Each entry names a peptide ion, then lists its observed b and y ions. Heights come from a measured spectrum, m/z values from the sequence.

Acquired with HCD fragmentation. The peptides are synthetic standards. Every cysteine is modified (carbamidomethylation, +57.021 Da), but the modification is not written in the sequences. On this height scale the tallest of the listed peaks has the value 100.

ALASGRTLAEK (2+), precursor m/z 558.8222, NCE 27
picco 147.113: 45 "y1+"
picco 185.128: 40 "b2+"
picco 256.166: 12 "b3+"
picco 276.155: 22 "y2+"
picco 347.193: 13 "y3+"
picco 431.243: 11 "y8++"
picco 466.762: 62 "y9++"
picco 523.304: 46 "y10++"
picco 657.368: 10 "b7+"
picco 770.452: 20 "b8+"
picco 774.447: 17 "y7+"
picco 841.489: 42 "b9+"
picco 861.479: 37 "y8+"
picco 932.516: 100 "y9+"
picco 970.532: 79 "b10+"

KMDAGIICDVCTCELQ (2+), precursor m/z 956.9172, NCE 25
picco 147.076: 100 "y1+"
picco 260.160: 66 "y2+"
picco 375.170: 12 "b3+"
picco 446.207: 11 "b4+"
picco 549.234: 26 "y4+"
picco 616.312: 83 "b6+"
picco 632.280: 6 "b11++"
picco 650.281: 19 "y5+"
picco 729.396: 78 "b7+"
picco 810.312: 21 "y6+"
picco 827.341: 57 "b14++"
picco 889.427: 22 "b8+"
picco 1004.454: 17 "b9+"
picco 1103.522: 48 "b10+"
picco 1184.438: 20 "y9+"
picco 1263.553: 25 "b11+"
picco 1297.522: 19 "y10+"
picco 1364.601: 18 "b12+"
picco 1653.674: 9 "b14+"

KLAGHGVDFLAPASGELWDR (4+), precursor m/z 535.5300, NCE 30
picco 175.119: 18 "y1+"
picco 238.616: 3 "y3++"
picco 254.156: 3 "b5++"
picco 290.146: 14 "y2+"
picco 295.158: 3 "y4++"
picco 370.542: 2 "b11+++"
picco 389.714: 10 "b8++"
picco 431.706: 3 "y7++"
picco 463.248: 35 "b9++"
picco 476.225: 56 "y3+"
picco 515.751: 37 "y9++"
picco 519.790: 52 "b10++"
picco 551.270: 3 "y10++"
picco 555.298: 100 "b17+++"
picco 555.309: 100 "b11++"
picco 589.309: 41 "y4+"
picco 603.835: 7 "b12++"
picco 617.325: 4 "b18+++"
picco 639.354: 14 "b13++"
picco 663.394: 4 "b7+"
picco 711.380: 6 "b15++"
picco 718.352: 14 "y5+"
picco 775.373: 28 "y6+"
picco 775.902: 4 "b16++"
picco 778.421: 4 "b8+"
picco 862.405: 37 "y7+"
picco 925.483: 10 "b18++"
picco 925.489: 10 "b9+"
picco 933.442: 15 "y8+"
picco 1030.495: 8 "y9+"
picco 1038.573: 5 "b10+"
picco 1109.610: 18 "b11+"

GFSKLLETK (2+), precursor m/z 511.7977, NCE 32
picco 147.113: 100 "y1+"
picco 205.097: 23 "b2+"
picco 248.160: 54 "y2+"
picco 377.203: 14 "y3+"
picco 409.753: 30 "y7++"
picco 490.287: 22 "y4+"
picco 603.371: 31 "y5+"
picco 731.466: 19 "y6+"
picco 775.435: 15 "b7+"
picco 818.498: 43 "y7+"

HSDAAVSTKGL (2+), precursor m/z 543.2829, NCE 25
picco 132.102: 12 "y1+"
picco 189.123: 26 "y2+"
picco 225.098: 55 "b2+"
picco 317.218: 53 "y3+"
picco 340.125: 22 "b3+"
picco 449.225: 20 "b9++"
picco 477.736: 56 "b10++"
picco 482.199: 40 "b5+"
picco 505.298: 29 "y5+"
picco 581.268: 69 "b6+"
picco 604.366: 24 "y6+"
picco 668.300: 29 "b7+"
picco 769.348: 100 "b8+"
picco 861.468: 51 "y9+"
picco 948.500: 64 "y10+"

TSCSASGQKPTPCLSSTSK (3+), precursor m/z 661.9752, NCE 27
picco 147.113: 9 "y1+"
picco 189.087: 30 "b2+"
picco 349.118: 7 "b3+"
picco 440.216: 22 "y8++"
picco 603.313: 19 "y11++"
picco 695.853: 28 "y13++"
picco 739.369: 62 "y14++"
picco 774.888: 62 "y15++"
picco 818.404: 100 "y16++"
picco 879.424: 30 "y8+"
picco 898.419: 97 "y17++"
picco 941.935: 16 "y18++"
picco 1077.525: 45 "y10+"